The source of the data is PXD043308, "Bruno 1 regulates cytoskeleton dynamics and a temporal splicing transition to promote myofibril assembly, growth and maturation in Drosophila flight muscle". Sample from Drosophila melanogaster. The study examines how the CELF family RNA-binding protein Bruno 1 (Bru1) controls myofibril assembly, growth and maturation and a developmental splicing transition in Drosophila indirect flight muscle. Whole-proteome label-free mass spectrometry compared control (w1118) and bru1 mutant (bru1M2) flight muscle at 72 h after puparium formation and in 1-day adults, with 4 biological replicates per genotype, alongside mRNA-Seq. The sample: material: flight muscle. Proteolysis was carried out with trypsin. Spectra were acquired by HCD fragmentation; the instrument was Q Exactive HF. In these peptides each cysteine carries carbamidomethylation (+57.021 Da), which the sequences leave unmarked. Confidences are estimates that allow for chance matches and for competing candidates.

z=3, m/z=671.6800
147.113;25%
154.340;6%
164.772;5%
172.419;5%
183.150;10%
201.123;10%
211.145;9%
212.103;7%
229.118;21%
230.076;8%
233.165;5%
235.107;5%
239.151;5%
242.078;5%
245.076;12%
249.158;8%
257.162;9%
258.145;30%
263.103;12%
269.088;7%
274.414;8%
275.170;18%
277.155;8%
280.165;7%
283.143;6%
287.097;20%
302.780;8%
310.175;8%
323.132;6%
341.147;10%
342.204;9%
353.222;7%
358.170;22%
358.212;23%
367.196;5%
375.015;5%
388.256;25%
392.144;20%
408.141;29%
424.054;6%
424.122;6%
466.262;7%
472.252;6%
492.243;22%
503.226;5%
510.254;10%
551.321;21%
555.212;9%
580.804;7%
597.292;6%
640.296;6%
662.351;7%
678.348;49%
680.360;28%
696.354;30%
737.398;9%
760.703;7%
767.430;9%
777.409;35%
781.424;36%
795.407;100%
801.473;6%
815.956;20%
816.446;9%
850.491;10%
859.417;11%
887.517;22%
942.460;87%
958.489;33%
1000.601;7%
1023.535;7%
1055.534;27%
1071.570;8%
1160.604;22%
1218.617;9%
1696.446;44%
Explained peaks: 147.113 y1 +K, 275.170 y2 +Q, 388.256 y3 +L, 551.321 y4 +Y, 680.360 y5 +E, 942.460 y7 +FD, 1055.534 y8 +L, 696.354 b7, 958.489 b9 +VY, 1071.570 b10 +L, 1218.617 b11 +F, 257.162 y2-H2O, 258.145 y2-NH3, 662.351 y5-H2O, 678.348 b7-H2O, 777.409 b8-H2O, 392.144 internal-FDE, 408.141 internal-DEY, 510.254 internal-PDPSL
Proposed peptide: VPDPSLSVYLFDEYLQK, 99%
Modified residues: none
Calculated mass: 2012.0143 Da
Mass error: +1.9 ppm
Explained intensity: 42%
Bond coverage: 9 of 16
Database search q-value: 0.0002
Observed mass: 2012.018 Da
Order not shown by the fragments: V1-S7, V8-Y9